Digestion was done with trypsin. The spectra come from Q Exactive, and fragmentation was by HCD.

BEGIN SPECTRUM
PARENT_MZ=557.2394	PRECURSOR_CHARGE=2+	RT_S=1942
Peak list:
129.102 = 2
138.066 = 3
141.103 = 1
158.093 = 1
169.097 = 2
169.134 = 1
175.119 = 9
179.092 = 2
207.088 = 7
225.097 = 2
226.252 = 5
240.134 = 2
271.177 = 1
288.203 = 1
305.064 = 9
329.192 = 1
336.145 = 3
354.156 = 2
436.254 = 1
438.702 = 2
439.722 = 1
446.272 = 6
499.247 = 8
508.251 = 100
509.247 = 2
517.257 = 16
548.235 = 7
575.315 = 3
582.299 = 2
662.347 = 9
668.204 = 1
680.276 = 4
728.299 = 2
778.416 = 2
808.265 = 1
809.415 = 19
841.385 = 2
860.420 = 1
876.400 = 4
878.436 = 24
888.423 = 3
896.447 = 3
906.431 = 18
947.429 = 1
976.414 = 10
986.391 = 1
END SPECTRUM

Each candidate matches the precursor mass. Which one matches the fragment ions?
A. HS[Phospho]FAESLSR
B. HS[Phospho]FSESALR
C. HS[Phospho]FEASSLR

(B)
Tally of matched b and y ions: 5 for A, 9 for B and 6 for C.

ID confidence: 99%
Ion assignments: 175.12 y1, 288.20 y2, 446.27 y4, 575.32 y5, 662.35 y6, 809.42 y7, 976.41 y8, 305.06 b2, 668.20 b5, 158.09 y1-NH3, 271.18 y2-NH3, 878.44 y8-H3PO4, 439.72 y8-H3PO4(2+), 207.09 b2-H3PO4, 354.16 b3-H3PO4, 728.30 b7-H3PO4, 808.27 b7-H2O, 841.39 b8-H3PO4, 508.25 p-H3PO4(2+), 548.24 p-H2O(2+)